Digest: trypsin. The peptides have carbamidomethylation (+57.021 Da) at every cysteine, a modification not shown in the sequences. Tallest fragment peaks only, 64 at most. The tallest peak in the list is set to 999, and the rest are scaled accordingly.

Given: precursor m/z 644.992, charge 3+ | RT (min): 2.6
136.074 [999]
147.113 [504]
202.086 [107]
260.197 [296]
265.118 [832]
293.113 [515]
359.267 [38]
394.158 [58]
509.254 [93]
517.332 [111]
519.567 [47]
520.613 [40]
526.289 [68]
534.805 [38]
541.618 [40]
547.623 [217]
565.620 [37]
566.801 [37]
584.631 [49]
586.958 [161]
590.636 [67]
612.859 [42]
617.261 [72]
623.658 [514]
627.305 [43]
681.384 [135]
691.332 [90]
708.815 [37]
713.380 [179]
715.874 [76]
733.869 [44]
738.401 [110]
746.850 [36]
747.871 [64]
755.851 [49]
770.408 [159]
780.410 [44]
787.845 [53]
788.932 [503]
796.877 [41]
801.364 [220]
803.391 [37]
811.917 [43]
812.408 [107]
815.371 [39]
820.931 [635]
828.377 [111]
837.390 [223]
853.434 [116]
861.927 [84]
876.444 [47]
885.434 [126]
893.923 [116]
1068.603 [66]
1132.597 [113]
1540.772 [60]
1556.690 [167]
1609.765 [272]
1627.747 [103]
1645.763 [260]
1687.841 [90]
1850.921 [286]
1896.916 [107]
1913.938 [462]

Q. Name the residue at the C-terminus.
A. K = lysine.

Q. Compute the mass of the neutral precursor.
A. With 1.00728 as the proton mass, (m/z − 1.00728) × 3 = 1931.954 Da.

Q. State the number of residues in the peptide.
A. 16 residues long.

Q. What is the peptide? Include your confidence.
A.
- YETNHRPEM[Oxidation]NKGTVIK (0.99)

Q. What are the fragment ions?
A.
136.074  imm. Y
147.113  y1
260.197  y2
265.118  a2
293.113  b2
359.267  y3
394.158  b3
509.254  internal-TNHR
517.332  y5
534.805  y10-CH4SO(2+)
547.623  y14(3+)
566.801  y10(2+)
590.636  y15(3+)
623.658  precursor-CH4SO(3+)
681.384  y12-CH4SO(2+)
708.815  b11(2+)
713.380  y12(2+)
738.401  y13-CH4SO(2+)
770.408  y13(2+)
787.845  b13(2+)
788.932  y14-CH4SO(2+)
801.364  b6
811.917  y14-H2O(2+)
812.408  y14-NH3(2+)
820.931  y14(2+)
828.377  b14-H2O(2+)
837.390  b14(2+)
876.444  y15-H2O(2+)
885.434  b15-NH3(2+)
893.923  b15(2+)
1068.603  y10-CH4SO
1132.597  y10
1556.690  b13-H2O
1609.765  b14-CH4SO